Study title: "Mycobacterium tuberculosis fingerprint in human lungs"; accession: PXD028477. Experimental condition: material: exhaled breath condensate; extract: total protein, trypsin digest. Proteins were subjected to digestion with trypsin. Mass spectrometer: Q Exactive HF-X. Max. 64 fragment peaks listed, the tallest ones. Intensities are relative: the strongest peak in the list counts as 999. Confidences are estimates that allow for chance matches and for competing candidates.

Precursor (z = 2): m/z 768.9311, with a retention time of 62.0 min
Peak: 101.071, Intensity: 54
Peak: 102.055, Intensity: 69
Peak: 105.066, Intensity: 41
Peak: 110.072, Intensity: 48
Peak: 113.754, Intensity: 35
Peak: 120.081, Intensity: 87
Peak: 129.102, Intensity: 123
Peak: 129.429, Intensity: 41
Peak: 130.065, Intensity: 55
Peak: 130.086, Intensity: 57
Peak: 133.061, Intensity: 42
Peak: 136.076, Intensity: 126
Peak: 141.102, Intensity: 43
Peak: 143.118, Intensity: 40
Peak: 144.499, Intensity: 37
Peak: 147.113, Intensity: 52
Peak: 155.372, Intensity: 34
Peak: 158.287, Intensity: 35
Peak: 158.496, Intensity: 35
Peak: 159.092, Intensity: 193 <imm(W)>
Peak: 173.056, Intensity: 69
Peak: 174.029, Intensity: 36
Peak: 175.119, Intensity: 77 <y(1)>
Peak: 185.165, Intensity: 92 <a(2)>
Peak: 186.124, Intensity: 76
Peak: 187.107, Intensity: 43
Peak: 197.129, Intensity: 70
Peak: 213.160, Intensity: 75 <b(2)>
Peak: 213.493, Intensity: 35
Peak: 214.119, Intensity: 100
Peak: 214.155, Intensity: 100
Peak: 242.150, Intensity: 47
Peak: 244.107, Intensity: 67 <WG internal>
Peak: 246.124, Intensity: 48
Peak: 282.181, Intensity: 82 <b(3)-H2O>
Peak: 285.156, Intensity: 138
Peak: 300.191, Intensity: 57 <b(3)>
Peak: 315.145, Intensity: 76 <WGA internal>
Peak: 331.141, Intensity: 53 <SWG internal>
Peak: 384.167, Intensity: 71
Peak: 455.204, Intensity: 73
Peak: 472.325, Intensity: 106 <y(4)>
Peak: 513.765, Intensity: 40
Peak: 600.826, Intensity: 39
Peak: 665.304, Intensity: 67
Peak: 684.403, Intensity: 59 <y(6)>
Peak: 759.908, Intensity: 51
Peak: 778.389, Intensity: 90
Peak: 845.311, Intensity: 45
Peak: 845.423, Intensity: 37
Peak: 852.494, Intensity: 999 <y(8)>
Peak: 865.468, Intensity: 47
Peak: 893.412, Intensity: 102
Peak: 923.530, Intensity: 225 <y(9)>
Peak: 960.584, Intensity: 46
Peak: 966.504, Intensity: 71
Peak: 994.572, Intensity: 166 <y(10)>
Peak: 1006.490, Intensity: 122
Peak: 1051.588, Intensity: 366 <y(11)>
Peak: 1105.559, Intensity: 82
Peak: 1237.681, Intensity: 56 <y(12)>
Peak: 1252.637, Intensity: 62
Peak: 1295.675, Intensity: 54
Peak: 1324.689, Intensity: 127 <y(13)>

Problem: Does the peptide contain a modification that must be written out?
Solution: No reportable modification.

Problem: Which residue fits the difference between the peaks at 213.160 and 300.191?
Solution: The gap is 87.031, which matches serine (S), residue mass 87.032.

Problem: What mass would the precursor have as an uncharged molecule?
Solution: 1535.848 Da; that is (m/z − 1.00728) times 2.

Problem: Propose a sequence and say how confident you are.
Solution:
1. VLSWGAAPAPDALLR 99%

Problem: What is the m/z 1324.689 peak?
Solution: m/z 1324.689 corresponds to y(13), i.e. the last 13 residues (SWGAAPAPDALLR), charge 1+.